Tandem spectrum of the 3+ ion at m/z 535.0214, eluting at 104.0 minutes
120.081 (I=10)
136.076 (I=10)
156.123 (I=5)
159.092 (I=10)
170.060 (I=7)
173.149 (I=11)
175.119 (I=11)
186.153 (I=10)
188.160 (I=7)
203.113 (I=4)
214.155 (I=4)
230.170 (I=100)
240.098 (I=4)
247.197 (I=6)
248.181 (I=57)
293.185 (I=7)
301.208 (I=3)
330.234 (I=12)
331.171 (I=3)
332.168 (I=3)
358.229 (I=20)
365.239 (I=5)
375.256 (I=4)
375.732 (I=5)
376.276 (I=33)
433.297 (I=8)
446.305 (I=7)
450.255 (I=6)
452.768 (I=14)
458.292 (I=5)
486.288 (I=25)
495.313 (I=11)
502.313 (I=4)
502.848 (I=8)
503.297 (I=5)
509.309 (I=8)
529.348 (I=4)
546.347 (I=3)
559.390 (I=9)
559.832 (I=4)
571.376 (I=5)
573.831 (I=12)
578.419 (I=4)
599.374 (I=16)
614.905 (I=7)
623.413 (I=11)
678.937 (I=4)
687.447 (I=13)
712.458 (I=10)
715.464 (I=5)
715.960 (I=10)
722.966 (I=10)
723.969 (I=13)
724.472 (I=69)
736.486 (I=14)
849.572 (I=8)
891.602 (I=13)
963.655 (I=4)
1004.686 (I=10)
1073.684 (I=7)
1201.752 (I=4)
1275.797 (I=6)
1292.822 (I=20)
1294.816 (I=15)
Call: (+229.16)-QQILGTK(+229.16)K(+229.16)
Estimated confidence: 98%
Next best: n/a
PTMs: a TMT 6/10/11-plex tag on the N-terminus, a TMT 6/10/11-plex tag on K7 and a TMT 6/10/11-plex tag on K8
Molecular formula: C64[13C]12H134N15[15N]3O18
Mass error: -0.8 ppm
Intensity explained: 38%
Cleavages seen: 5 of 7
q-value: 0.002
Measured neutral mass: 1602.042 Da
Specificity: one end was not made by the enzyme
Peaks accounted for: 230.170 [tag ion], 330.234 [a1], 358.229 [b1], 376.276 [y1], 446.305 [y4++], 458.292 [a2], 486.288 [b2], 502.848 [y5++], 529.348 [precursor-NH3+++], 559.390 [y6++], 571.376 [a3], 599.374 [b3], 614.905 [y7-NH3++], 623.413 [y7++], 712.458 [b4], 891.602 [y4], 1004.686 [y5]

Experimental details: Sample organism: Homo sapiens. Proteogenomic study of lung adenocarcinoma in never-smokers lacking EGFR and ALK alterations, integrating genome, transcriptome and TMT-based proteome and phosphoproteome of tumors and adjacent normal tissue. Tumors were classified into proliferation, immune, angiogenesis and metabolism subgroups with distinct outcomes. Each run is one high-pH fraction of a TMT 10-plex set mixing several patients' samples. Experimental condition: material: lung tissue; clinical group: never-smoker lung adenocarcinoma without EGFR or ALK alteration; extract: tryptic peptides, high-pH reversed-phase fraction, global proteome; fraction: 1. The digesting enzyme was trypsin. Precursors were fragmented using HCD; instrument: Q Exactive.